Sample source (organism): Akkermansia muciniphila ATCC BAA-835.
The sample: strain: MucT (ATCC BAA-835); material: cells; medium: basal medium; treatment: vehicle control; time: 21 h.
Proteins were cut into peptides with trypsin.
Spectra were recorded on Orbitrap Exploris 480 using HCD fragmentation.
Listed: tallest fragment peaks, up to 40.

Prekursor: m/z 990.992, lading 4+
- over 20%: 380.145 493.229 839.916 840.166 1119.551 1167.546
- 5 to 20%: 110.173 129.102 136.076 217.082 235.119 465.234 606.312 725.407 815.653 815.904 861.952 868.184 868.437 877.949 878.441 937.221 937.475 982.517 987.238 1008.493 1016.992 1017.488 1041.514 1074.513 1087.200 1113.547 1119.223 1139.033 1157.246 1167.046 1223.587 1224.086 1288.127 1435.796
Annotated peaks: 136.076 = immonium Y, 217.082 = b2, 380.145 = b3, 465.234 = a4, 493.229 = b4, 606.312 = b5, 725.407 = y12 2+, 877.949 = y15 2+, 1016.992 = y17 2+, 1017.488 = y17 2+ iso1, 1074.513 = y18 2+, 1119.223 = y29 3+, 1167.046 = y20 2+, 1167.546 = y20 2+ iso1, 1223.587 = y21 2+, 1224.086 = y21 2+ iso1
Candidate: SEYILPHVDGYLKLGQDYDCSDIHLAVNSRPTWR
Match confidence: 90%
Modifications: none; Backbone bonds with an ion: 10 of 33; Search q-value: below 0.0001; From protein: Twitching motility protein (Amuc_0165, B2ULW5); Protein positions: 2-35; Organism: Akkermansia muciniphila